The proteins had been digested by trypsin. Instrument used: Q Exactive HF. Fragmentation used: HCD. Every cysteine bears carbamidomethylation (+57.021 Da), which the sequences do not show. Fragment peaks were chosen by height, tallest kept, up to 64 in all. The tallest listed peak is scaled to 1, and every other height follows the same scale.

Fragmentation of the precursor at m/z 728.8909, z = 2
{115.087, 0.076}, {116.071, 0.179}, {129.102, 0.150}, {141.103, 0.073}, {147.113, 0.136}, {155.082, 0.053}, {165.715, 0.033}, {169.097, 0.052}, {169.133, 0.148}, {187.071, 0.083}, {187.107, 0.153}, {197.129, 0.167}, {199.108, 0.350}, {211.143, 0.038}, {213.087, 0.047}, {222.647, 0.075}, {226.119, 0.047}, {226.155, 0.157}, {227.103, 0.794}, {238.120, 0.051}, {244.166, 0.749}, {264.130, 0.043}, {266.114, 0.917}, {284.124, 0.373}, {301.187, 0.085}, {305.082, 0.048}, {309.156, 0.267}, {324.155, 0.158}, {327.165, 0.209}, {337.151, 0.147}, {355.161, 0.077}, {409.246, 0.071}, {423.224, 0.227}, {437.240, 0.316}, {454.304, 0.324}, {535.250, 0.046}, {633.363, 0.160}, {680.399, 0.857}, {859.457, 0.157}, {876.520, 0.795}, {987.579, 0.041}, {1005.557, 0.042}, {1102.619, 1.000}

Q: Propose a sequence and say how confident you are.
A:
* EGPAPEPVPEPIPK: 99%

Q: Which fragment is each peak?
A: 129.102 -> y1-H2O, 141.103 -> internal-PA-CO, 147.113 -> y1, 155.082 -> internal-GP, 169.097 -> internal-PA, 169.133 -> internal-PV-CO, 187.071 -> b2, 197.129 -> internal-PV, 199.108 -> internal-PE-CO, 211.143 -> internal-PI, 226.119 -> internal-GPA, 226.155 -> y2-H2O, 227.103 -> internal-PE, 244.166 -> y2, 266.114 -> b3-H2O, 284.124 -> b3, 324.155 -> internal-PEP, 327.165 -> a4, 337.151 -> b4-H2O, 355.161 -> b4, 423.224 -> internal-PEPV, 437.240 -> internal-PEPI, 454.304 -> y4, 633.363 -> internal-PVPEPI, 680.399 -> y6, 876.520 -> y8, 1005.557 -> y9, 1102.619 -> y10

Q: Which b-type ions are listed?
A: b2, b3 and b4.